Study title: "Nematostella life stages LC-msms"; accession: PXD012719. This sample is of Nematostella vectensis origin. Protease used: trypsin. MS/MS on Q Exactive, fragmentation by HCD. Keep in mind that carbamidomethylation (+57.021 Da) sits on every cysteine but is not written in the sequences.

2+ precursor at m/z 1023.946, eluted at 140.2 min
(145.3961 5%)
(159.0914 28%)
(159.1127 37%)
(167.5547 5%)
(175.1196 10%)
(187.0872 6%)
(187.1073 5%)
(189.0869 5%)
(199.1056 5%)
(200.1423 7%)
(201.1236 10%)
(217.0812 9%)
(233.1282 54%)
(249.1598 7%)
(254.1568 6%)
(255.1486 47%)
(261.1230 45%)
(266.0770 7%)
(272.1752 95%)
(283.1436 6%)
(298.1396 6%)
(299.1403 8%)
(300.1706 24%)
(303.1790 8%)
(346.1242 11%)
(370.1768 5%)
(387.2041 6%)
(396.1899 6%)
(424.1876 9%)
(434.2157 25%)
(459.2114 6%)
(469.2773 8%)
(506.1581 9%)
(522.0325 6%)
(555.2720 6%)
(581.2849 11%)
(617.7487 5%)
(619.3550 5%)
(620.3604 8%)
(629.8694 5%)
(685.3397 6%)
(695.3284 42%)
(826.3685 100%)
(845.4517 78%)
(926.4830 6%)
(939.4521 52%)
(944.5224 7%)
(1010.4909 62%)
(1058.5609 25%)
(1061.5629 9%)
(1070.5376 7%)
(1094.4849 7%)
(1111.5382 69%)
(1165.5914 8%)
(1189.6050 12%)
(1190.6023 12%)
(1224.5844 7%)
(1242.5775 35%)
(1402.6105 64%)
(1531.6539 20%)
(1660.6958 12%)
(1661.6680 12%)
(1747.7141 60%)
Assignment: WLSEECMTAIMNFMQR 0.99
Mods: only the fixed ones
Formula: C87H135N23O26S4
Theoretical neutral mass: 2045.8831 Da
Matched intensity: 60%
Backbone bonds with an ion: 14 of 15
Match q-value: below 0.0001
Organism: Nematostella vectensis
Order not fixed by the main ion series: W1-L2
Labelled peaks:
826.3685	y6
272.1752	a2
1111.5382	y9
1402.6105	y11
1010.4909	y8
1747.7141	y14
939.4521	y7
695.3284	y5
1242.5775	y10
159.0914	immonium W
434.2157	y3
300.1706	b2
1531.6539	y12
1660.6958	y13
346.1242	internal SEE
581.2849	y4
201.1236	internal LS
175.1196	y1
506.1581	internal SEEC
217.0812	internal SE
303.1790	y2
387.2041	b3
459.2114	internal LSEE
189.0869	internal SE-CO